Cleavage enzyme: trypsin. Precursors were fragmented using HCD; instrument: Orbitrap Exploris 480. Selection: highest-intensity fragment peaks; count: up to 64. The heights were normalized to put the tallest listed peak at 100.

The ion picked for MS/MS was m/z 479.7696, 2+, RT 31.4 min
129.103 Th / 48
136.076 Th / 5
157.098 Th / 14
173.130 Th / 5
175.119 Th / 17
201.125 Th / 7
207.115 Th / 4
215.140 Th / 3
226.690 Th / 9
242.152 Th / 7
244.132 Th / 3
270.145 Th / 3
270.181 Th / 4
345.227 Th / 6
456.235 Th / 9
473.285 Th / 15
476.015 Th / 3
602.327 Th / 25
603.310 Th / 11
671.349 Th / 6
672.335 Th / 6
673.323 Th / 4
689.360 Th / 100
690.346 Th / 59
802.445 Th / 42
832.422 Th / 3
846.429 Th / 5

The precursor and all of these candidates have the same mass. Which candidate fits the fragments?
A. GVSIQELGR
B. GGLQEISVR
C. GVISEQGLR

Choose C, GVISEQGLR.

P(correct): 0.99
Peak annotations:
689.36,y6
129.10,a2
802.45,y7
602.33,y5
175.12,y1
473.29,y4
157.10,b2
201.13,int(IS)
345.23,y3
672.34,y6-NH3
671.35,y6-H2O
173.13,int(IS-CO)
270.18,b3